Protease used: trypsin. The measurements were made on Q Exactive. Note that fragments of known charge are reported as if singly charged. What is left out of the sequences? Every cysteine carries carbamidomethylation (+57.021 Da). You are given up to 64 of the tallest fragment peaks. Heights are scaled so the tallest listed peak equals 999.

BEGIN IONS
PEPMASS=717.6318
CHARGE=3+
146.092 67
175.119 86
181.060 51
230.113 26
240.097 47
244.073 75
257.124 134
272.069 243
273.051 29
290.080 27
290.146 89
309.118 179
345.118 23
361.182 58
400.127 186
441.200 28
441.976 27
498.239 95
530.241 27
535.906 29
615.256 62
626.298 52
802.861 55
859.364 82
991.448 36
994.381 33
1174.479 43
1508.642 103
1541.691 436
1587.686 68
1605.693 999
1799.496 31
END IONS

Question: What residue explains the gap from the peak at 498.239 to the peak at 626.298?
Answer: The distance between the peaks is 128.059, which fits the residue mass of glutamine (Q), 128.059.

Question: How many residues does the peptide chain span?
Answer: Length: 19 residues.

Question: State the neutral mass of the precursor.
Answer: The expression (m/z − 1.00728) × 3 evaluates to 2149.874 Da.

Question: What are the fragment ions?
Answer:
175.119 → y1 +R
290.146 → y2 +N[Deamidated]
361.182 → y3 +A
498.239 → y4 +H
626.298 → y5 +Q
991.448 → y8 +FM[Oxidation]A
1508.642 → y14
1605.693 → y15 +P
290.080 → b2 +EC
1541.691 → y15-64
1587.686 → y15-18
272.069 → b2-18
400.127 → b3-18
257.124 → QQ internal

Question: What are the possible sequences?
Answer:
#1 ECQQPSCGGGVFM[Oxidation]AQHAN[Deamidated]R (98%)

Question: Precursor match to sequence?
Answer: Compared with the calculated m/z (717.6315), the error amounts to +0.4 ppm.